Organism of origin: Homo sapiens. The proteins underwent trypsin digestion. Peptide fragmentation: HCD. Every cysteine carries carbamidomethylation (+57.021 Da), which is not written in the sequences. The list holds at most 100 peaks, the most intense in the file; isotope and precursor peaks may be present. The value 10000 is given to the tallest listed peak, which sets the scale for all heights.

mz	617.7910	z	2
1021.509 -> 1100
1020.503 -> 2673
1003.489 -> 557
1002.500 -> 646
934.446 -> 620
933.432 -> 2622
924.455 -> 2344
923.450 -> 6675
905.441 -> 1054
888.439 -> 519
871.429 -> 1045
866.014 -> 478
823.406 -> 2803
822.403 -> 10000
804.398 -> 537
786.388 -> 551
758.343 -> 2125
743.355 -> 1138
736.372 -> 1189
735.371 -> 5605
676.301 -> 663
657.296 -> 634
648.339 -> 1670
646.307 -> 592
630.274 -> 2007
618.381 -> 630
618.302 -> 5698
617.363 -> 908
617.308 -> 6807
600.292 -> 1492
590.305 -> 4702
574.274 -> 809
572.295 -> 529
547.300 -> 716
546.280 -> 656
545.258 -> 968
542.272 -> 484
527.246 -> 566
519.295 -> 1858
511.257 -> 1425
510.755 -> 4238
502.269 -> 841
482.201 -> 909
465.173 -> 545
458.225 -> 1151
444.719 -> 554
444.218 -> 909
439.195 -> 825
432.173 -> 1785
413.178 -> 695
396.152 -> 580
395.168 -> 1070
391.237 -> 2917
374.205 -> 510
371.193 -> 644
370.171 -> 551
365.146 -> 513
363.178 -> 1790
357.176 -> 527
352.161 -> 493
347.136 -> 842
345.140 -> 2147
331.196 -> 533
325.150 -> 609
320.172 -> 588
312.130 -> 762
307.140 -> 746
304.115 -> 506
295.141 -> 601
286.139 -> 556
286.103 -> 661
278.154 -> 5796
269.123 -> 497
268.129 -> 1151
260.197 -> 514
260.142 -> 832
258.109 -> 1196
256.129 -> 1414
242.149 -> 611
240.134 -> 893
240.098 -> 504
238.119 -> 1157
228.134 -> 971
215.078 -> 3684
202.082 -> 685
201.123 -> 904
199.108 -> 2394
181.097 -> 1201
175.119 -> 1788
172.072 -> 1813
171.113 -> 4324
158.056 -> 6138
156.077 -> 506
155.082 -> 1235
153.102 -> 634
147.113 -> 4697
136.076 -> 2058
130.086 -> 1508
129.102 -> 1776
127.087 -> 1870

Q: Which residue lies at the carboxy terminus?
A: Lysine, i.e. K.

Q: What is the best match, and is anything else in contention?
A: (carb)-GGGPTSSEQIMK
Certainty: 99%

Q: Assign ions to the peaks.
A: 127.09: internal GP-CO, 129.10: y1-H2O, 130.09: y1-NH3, 147.11: y1, 155.08: internal GP, 158.06: b2, 171.11: internal PT-CO, 181.10: internal PT-H2O, 199.11: internal PT, 215.08: b3, 238.12: internal GPT-H2O, 240.10: internal EQ-H2O, 242.15: internal QI, 256.13: internal GPT, 258.11: internal EQ, 260.14: y2-H2O, 268.13: internal PTS-H2O, 278.15: y2, 286.10: internal SSE-H2O, 286.14: internal PTS, 304.12: internal SSE, 312.13: b4, 345.14: internal SEQ, 371.19: internal EQI, 391.24: y3, 395.17: b5-H2O, 413.18: b5, 432.17: internal SSEQ, 458.23: internal SEQI, 482.20: b6-H2O, 502.27: y4-NH3, 510.76: y9^2, 511.26: y9^2 M+1, 519.30: y4, 630.27: internal PTSSEQ, 648.34: y5, 735.37: y6, 736.37: y6 M+1, 804.40: y7-H2O, 822.40: y7, 823.41: y7 M+1, 905.44: y8-H2O, 923.45: y8, 924.46: y8 M+1, 1002.50: y9-H2O, 1020.50: y9, 1021.51: y9 M+1

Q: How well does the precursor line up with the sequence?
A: The expected m/z is 617.7903, making the error +1.2 ppm.

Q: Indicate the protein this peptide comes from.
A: Apoptosis regulator BAX (BAX, Q07812), residues 10 to 21.

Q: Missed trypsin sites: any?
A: No site was missed.

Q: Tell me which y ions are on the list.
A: y1, y2, y3, y4, y5, y6, y7, y8 and y9.